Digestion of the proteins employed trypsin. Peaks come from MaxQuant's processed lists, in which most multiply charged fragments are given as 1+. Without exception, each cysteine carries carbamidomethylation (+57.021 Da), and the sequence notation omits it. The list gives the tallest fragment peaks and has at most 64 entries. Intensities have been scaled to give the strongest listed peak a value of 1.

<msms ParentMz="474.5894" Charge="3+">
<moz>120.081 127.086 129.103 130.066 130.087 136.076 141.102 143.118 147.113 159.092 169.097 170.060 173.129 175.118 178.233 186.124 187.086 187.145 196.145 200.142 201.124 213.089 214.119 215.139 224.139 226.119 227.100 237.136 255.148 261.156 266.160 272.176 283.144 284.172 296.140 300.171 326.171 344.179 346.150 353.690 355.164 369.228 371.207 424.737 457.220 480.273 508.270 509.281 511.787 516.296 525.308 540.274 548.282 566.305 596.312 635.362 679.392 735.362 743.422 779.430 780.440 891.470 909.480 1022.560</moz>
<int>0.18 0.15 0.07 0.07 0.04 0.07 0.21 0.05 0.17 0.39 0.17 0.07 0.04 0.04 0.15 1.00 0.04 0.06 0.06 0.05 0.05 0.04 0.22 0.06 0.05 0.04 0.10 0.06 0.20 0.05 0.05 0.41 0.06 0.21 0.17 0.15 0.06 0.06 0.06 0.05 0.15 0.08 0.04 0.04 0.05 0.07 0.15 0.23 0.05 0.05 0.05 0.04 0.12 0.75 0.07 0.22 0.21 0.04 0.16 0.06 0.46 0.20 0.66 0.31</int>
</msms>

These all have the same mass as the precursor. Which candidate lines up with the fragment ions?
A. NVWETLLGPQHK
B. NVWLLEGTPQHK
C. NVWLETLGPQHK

C. Matched b and y ions stand at 9 for A, 8 for B and 11 for C.

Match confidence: confident, 99%
Fragment assignments: y1-H2O+ at 129.103; y1-NH3+ at 130.087; y1+ at 147.113; W immonium at 159.092; a2+ at 186.124; TL-CO internal at 187.145; b2+ at 214.119; TL internal at 215.139; PQ internal at 226.119; y4++ at 255.148; y2-H2O+ at 266.160; WL-CO internal at 272.176; y2+ at 284.172; WL internal at 300.171; y4+ at 509.281; y9++ at 511.787; y5+ at 566.305; y10-NH3++ at 596.312; y6+ at 679.392; y7+ at 780.440; y8-H2O+ at 891.470; y8+ at 909.480; y9+ at 1022.560